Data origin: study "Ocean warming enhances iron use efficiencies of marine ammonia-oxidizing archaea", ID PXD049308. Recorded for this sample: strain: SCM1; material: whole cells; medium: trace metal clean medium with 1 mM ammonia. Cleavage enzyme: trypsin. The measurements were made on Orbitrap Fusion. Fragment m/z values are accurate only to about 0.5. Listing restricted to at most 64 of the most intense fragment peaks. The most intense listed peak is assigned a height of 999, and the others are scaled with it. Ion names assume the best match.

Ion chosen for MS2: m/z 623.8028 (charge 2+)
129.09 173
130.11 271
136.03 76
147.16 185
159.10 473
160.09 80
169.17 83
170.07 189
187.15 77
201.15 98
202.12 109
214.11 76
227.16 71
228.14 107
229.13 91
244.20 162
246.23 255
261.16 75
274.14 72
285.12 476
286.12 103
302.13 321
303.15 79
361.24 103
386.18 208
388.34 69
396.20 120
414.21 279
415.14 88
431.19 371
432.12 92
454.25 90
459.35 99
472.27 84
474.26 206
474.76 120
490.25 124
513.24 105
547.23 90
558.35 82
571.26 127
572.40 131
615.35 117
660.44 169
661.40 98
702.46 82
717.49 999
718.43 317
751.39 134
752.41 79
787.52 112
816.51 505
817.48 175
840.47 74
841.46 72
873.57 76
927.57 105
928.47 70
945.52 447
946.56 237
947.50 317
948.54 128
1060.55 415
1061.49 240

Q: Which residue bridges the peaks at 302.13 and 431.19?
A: With a residue mass of 129.04, glutamate (E) matches the gap of 129.06.

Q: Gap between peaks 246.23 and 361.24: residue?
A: Here the gap is 115.01, a match for aspartate (D) with its residue mass of 115.03.

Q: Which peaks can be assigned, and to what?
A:
m/z 147.16: y(1) +K
m/z 246.23: y(2) +V
m/z 361.24: y(3) +D
m/z 490.25: y(4) +E
m/z 660.44: y(6) +GL
m/z 717.49: y(7) +G
m/z 816.51: y(8) +V
m/z 945.52: y(9) +E
m/z 1060.55: y(10) +D
m/z 302.13: b(2) +WD
m/z 431.19: b(3) +E
m/z 129.09: y(1)-H2O
m/z 130.11: y(1)-NH3
m/z 228.14: y(2)-H2O
m/z 472.27: y(4)-H2O
m/z 927.57: y(9)-H2O
m/z 274.14: a(2)
m/z 432.12: b(3) 13C
m/z 718.43: y(7) 13C
m/z 817.48: y(8) 13C
m/z 946.56: y(9) 13C
m/z 1061.49: y(10) 13C

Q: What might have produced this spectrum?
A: WDEVGGLEDVK
Estimated confidence: 99%
Next best: none

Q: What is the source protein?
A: AAA family ATPase, CDC48 subfamily (Nmar_0101, A9A140), residues 449 to 459.